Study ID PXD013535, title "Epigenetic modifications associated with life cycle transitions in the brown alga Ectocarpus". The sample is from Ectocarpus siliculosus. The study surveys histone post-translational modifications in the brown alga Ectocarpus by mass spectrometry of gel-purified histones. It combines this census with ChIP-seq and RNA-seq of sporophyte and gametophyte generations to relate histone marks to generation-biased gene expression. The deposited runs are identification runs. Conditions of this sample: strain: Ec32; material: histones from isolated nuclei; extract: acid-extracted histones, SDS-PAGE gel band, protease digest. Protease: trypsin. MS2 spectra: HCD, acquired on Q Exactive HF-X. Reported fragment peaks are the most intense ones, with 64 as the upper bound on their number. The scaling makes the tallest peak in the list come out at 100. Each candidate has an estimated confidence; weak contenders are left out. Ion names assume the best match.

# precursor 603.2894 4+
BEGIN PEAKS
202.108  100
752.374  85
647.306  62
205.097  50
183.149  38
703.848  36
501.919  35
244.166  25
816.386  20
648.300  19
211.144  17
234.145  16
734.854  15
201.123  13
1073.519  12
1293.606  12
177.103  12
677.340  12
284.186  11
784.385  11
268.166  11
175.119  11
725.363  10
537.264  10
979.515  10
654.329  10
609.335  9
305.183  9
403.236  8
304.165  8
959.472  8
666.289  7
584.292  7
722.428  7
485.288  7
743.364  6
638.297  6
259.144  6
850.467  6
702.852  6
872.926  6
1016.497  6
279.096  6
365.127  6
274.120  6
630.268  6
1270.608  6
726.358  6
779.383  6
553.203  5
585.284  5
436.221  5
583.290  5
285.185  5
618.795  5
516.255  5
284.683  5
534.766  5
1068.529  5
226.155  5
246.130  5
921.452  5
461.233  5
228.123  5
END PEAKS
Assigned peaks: 244.166 is y2 | 584.292 is y9++ | 677.340 is y11++ | 734.854 is y12++ | 816.386 is y13++ | 872.926 is y14++ | 553.203 is b5 | 666.289 is b6 | 779.383 is b7 | 226.155 is y2-H2O | 702.852 is y12-CH4SO++ | 784.385 is y13-CH4SO++ | 638.297 is a6
Matches:
1. STGFC(+57.02)LIYDSVEDM(+15.99)KKFEPK, probability 90%
Backbone bonds with an ion: 7 of 19; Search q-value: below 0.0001; Precursor neutral mass: 2409.128 Da; Order taken from the database: S1-C5, S10-V11, E12-E18, P19-K20
Likely also present: FGVPLGYGGPHAAFMASK, charge 3, m/z 602.97; its peaks: 205.097 is b2 | 234.145 is y2 | 304.165 is b3 | 305.183 is y3 | 436.221 is y4 | 583.290 is y5 | 654.329 is y6 | 725.363 is y7 | 959.472 is y9 | 1016.497 is y10 | 1073.519 is y11 | 1293.606 is y13